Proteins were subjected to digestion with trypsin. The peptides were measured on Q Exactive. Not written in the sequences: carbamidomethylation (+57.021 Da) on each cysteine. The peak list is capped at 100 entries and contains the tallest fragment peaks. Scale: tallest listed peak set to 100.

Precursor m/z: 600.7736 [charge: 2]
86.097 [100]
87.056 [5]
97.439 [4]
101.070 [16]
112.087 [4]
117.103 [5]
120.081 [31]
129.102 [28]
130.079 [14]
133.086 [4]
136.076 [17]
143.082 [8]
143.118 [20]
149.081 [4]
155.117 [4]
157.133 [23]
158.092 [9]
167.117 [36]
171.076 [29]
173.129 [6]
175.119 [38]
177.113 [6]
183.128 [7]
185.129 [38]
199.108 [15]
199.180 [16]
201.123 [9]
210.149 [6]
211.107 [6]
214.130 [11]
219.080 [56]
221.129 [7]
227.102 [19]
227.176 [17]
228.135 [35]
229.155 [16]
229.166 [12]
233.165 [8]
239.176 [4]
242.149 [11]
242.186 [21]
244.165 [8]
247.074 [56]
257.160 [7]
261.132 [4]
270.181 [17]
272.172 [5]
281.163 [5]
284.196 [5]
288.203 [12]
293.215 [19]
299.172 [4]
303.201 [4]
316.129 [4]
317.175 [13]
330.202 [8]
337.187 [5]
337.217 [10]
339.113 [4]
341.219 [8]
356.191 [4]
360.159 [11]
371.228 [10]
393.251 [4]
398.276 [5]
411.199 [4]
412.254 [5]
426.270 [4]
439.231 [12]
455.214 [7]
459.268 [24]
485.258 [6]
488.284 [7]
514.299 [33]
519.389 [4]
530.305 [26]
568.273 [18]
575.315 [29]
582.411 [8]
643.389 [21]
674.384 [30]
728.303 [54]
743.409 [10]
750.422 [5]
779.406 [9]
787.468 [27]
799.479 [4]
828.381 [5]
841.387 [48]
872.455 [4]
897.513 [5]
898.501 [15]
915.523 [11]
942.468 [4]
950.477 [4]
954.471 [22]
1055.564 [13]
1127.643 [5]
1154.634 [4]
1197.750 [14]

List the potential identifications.
- DMLLCETYR, secure, 99%

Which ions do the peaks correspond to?
mz,ion
86.097,immonium L/I
112.087,immonium R-NH3
136.076,immonium Y
158.092,y(1)-NH3
175.119,y(1)
219.080,a(2)
247.074,b(2)
360.159,b(3)
439.231,y(3)
568.273,y(4)
728.303,y(5)
841.387,y(6)
954.471,y(7)
Probably co-isolated: LAVQLVSGGAGVK (2+), giving b(2) 185.129, b(3) 284.196, y(3) 303.201, b(4) 412.254, y(6) 488.284, y(7) 575.315, y(8) 674.384, y(9) 787.468, y(10) 915.523